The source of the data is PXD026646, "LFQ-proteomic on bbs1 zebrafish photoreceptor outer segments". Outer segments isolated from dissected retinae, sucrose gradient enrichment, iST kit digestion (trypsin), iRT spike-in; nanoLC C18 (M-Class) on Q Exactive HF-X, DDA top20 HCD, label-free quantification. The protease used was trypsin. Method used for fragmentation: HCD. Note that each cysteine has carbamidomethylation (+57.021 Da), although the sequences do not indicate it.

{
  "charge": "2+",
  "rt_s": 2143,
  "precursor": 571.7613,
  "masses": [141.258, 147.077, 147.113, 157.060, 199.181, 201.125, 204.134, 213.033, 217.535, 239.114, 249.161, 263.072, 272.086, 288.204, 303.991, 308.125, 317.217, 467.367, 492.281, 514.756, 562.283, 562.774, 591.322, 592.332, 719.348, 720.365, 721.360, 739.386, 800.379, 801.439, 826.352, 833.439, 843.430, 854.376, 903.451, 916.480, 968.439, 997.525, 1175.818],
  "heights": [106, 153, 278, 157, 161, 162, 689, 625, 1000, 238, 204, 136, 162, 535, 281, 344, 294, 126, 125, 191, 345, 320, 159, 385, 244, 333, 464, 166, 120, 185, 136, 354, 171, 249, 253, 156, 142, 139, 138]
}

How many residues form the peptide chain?
Number of residues: 10.

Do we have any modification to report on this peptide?
Yes. Mods: oxidation on M5.

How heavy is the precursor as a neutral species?
Neutral mass: 1141.508 Da; formula: (m/z − 1.00728) × 2.

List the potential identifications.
{"SSDNM[Oxidation]FQIGK": 0.99}

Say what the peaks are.
204.134 (y2); 317.217 (y3); 147.113 (y1); 739.386 (y6); 272.086 (b3-H2O); 157.060 (b2-H2O); 147.077 (a2); 968.439 (y8)

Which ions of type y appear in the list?
y1, y2, y3, y6 and y8.